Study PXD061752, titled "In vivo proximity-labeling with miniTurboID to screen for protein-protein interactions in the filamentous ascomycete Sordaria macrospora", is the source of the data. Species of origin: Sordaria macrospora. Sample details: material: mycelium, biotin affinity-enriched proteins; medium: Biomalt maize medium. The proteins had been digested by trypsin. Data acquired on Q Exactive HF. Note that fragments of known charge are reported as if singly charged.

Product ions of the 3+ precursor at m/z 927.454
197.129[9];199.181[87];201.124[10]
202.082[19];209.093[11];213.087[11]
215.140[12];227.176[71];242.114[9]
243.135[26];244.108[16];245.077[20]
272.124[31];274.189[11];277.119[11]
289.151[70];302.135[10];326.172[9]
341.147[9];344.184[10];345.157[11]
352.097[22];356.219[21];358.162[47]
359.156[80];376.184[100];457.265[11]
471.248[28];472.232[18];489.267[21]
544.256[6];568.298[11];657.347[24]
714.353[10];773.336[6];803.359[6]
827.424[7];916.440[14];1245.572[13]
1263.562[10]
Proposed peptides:
1. LLETEAFEDNTITTGWLDELISNK[Formyl]	tentative, 40%
2. other	tentative, 60%
Neutral mass: 2779.340 Da
Peak assignments: 376.184 y3+, 199.181 a2+, 359.156 y3-NH3+, 227.176 b2+, 289.151 y2+, 358.162 internal LDE, 272.124 y2-NH3+, 471.248 internal LDEL, 243.135 internal LE, 657.347 b6+, 356.219 b3+, 489.267 y4+, 245.077 internal ED, 202.082 internal SN, 244.108 internal GW, 1245.572 b11-H2O+, 215.140 internal TI, 568.298 b5-H2O+, 345.157 internal TGW, 277.119 internal FE, 457.265 b4+, 344.184 internal LET, 201.124 internal IS, 302.135 internal TEA, 197.129 internal TI-H2O, 326.172 internal LET-H2O